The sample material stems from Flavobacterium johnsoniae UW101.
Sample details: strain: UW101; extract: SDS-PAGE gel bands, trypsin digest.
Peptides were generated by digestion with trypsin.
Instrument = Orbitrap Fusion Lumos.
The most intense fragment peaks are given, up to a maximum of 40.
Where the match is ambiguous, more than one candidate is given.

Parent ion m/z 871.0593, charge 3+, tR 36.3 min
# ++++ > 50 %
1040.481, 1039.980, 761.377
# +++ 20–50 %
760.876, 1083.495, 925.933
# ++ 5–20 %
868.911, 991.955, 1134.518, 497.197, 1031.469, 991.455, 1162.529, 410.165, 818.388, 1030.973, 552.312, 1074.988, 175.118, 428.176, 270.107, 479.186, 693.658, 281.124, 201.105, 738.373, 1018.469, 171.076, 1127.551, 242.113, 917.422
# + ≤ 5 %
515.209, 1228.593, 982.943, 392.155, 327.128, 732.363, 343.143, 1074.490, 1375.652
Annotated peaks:
175.118,y1 +R
552.312,y4 +YLT
738.373,y6 +GE
732.363,y12++
760.876,y13++ +G
818.388,y14++ +D
868.911,y15++ +T
925.933,y16++ +N
991.455,y17++ +M
1039.980,y18++ +P
1083.495,y19++ +S
1162.529,y21++ +GT
1127.551,y9-NH3
1228.593,y10-NH3
1375.652,y11-NH3
917.422,y16-NH3++
982.943,y17-NH3++
1030.973,y18-H2O++
1031.469,y18-NH3++
1074.490,y19-H2O++
1074.988,y19-NH3++
270.107,b3-H2O
327.128,b4-H2O
428.176,b5-H2O
515.209,b6-H2O
343.143,internal PMN
761.377,y13++ iso1
991.955,y17++ iso1
1040.481,y18++ iso1
Possible peptides:
1. EGTGTSPMNTDGAFTSYRGEYLTR: very high
Modified residues: none | Calculated monoisotopic mass: 2610.1656 Da | Mass error: -3.7 ppm | Share of listed intensity explained: 86% | Backbone bonds with an ion: 12 of 23 | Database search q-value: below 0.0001 | Protein: Hypothetical lipoprotein (Fjoh_0050, A5FNX9) | Protein positions: 116-139 | Protein's organism: Flavobacterium johnsoniae | Measured neutral mass: 2610.156 Da | Order not shown by the fragments: E1-T3, G4-T5, A13-R18, G19-E20, Y21-T23